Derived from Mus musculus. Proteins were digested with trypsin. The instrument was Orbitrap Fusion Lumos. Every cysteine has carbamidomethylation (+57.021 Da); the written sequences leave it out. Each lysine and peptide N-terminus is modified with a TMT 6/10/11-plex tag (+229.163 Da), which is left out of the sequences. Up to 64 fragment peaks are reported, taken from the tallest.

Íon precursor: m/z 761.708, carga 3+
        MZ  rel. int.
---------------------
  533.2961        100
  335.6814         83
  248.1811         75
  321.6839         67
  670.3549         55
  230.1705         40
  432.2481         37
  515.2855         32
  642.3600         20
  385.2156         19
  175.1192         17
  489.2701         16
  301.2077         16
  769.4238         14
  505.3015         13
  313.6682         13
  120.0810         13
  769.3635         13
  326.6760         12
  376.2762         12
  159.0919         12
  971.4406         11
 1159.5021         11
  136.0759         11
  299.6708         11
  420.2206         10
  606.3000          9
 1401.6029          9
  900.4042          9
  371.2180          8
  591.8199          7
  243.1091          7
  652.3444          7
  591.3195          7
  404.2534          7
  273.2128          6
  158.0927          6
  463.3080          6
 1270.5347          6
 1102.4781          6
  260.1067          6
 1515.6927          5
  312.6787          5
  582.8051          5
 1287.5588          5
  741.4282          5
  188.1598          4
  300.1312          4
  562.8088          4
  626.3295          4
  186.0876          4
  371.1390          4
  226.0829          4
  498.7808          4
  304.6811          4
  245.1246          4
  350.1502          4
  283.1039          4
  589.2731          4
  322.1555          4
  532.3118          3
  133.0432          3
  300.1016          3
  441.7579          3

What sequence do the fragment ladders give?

The precursor ion (m/z 761.708, charge 3+) has a neutral mass of 2282.102 Da.

y series, read from the C-terminus, beginning at water plus a proton (19.018):
y1 175.1192: +156.1014 = R
y(n) 420.2206: +245.1014 = possibly M + N
y(n) 606.3000: +186.0794 = W
y(n) 769.3635: +163.0635 = Y
y(n) 900.4042: +131.0407 = M
y(n) 971.4406: +71.0364 = A
y(n) 1102.4781: +131.0375 = M
y(n) 1159.5021: +57.0240 = G
y(n) 1287.5588: +128.0567 = Q
y(n) 1401.6029: +114.0441 = N
The last y ion falls 881.51 short of MH+, which corresponds to unidentified residues

We read the b series from the N-terminus, starting from a proton (1.007):
b1 301.2077: +300.2004 = A with the terminal +229.16
b2 432.2481: +131.0404 = M
b3 533.2961: +101.0480 = T
b4 670.3549: +137.0588 = H
b5 769.4238: +99.0689 = V

The complement of y 1401.6029 lies 113.09 from b 769.4238: L/I

What the steps support is AMTHVLNQGMAMYW[gap 245.1014]R; they leave the rest open. L stands for leucine or isoleucine, which have the same mass.

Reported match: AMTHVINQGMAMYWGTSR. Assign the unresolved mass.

GTS weighs 245.101, for the gap of 245.1014.
Peptide mass: 2282.096 Da (calculated).

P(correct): 0.99
Assignments:
- 136.0759: imm Y
- 158.0927: y1-NH3
- 159.0919: imm W
- 175.1192: y1
- 186.0876: internal QG
- 230.1705: intact tag
- 243.1091: internal NQ
- 245.1246: y2-NH3
- 260.1067: internal GMA
- 273.2128: a1
- 300.1312: internal NQG
- 301.2077: b1
- 322.1555: internal YW-CO
- 326.6760: b4-H2O^2+
- 335.6814: b4^2+
- 350.1502: internal YW
- 385.2156: b5^2+
- 404.2534: a2
- 420.2206: y4
- 432.2481: b2
- 441.7579: b6^2+
- 498.7808: b7^2+
- 505.3015: a3
- 515.2855: b3-H2O
- 533.2961: b3
- 562.8088: b8^2+
- 582.8051: b9-NH3^2+
- 589.2731: y5-NH3
- 591.3195: b9^2+
- 591.8199: b9^2+ isotope
- 606.3000: y5
- 642.3600: a4
- 652.3444: b4-H2O
- 670.3549: b4
- 741.4282: a5
- 769.3635: y6
- 769.4238: b5
- 900.4042: y7
- 971.4406: y8
- 1102.4781: y9
- 1159.5021: y10
- 1270.5347: y11-NH3
- 1287.5588: y11
- 1401.6029: y12